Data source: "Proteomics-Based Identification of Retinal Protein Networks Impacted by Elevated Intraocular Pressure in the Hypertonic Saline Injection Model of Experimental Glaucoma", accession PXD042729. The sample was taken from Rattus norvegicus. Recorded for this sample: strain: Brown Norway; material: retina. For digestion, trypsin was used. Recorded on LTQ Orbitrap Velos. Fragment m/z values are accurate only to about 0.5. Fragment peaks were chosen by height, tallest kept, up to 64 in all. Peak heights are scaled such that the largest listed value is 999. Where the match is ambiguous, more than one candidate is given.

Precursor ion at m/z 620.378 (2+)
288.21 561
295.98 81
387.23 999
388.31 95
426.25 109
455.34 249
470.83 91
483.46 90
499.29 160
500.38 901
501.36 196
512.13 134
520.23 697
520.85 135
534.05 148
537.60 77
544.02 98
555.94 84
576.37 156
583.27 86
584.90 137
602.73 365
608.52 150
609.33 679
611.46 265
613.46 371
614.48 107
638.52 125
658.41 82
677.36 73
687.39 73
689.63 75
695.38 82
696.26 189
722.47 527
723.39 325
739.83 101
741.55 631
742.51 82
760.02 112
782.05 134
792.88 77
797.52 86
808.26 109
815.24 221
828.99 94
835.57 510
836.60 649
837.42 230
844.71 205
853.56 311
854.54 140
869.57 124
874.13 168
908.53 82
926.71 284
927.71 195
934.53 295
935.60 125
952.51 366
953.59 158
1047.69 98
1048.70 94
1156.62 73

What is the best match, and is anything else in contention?
EALGQQILVLR
Confidence: very strong, 99%

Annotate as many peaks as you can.
| m/z | ion |
|---|---|
| 387.23 | y3 |
| 500.38 | y4 |
| 520.23 | y9²⁺ |
| 609.33 | b6-H2O |
| 741.55 | y6 |
| 288.21 | y2 |
| 722.47 | b7-H2O |
| 835.57 | b8-H2O |
| 613.46 | y5 |
| 952.51 | b9 |
| 723.39 | b7-H2O 13C |
| 853.56 | b8 |
| 934.53 | b9-H2O |
| 926.71 | y8 |
| 611.46 | parent-H2O²⁺ |
| 501.36 | y4 13C |
| 927.71 | y8 13C |
| 499.29 | b5 |
| 953.59 | b9 13C |
| 854.54 | b8 13C |
| 935.60 | b9-H2O 13C |
| 869.57 | y7 |
| 614.48 | y5 13C |
| 1047.69 | b10-H2O |
| 388.31 | y3 13C |
| 555.94 | y10²⁺ |
| 742.51 | y6 13C |

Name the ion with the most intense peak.
You are looking at y3 at m/z 387.23, which corresponds to the last 3 residues (VLR), charge 1+.

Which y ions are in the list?
y2, y3, y4, y5, y6, y7, y8, y9 and y10.

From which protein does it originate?
Ciliary rootlet coiled-coil, rootletin (Crocc, A0A8I5ZN13), residues 818 to 828 (shared; other genes: 1).